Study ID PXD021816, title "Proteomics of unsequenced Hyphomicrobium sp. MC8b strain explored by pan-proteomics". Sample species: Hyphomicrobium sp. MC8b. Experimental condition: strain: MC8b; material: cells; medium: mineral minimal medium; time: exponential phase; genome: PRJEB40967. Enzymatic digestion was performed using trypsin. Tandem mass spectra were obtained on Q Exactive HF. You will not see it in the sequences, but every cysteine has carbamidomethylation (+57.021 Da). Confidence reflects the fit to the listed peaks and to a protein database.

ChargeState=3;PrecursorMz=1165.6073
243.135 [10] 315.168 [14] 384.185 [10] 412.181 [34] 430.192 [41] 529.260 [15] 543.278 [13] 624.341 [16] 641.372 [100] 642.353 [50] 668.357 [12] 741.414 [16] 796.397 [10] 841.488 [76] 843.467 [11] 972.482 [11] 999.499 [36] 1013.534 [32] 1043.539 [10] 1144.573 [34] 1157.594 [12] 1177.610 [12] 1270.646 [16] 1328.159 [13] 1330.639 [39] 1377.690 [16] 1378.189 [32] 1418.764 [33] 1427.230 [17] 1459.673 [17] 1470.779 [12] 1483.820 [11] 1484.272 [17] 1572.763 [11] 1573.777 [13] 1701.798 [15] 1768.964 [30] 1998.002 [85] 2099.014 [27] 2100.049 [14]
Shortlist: {"SGAVDVLVVDSVAALTPKAELEGEMGDSLPGLQAR": 0.99}
Monoisotopic mass: 3493.7974 Da
Precursor mass error: +0.8 ppm
Explained intensity: 80%
Bond coverage: 18 of 34
Source protein: Protein RecA (recA, A0A1I7N369)
Residues: 145-179
Observed mass: 3493.800 Da
Ion assignments:
641.372: y6
1998.002: y19
841.488: y8
642.353: b7
430.192: b5
1330.639: y13
999.499: y19 2+
412.181: b5-H2O
1144.573: y11
1013.534: y10
1378.189: y27 2+ 13C
2099.014: y20
1427.230: y28 2+
1459.673: y14
1377.690: y27 2+
1270.646: y25 2+
624.341: b7-H2O
741.414: b8
529.260: b6
1701.798: y16
315.168: b4
1573.777: y15 13C
1328.159: y26 2+
1177.610: y23 2+
668.357: internal PKAELE
1572.763: y15
243.135: internal EL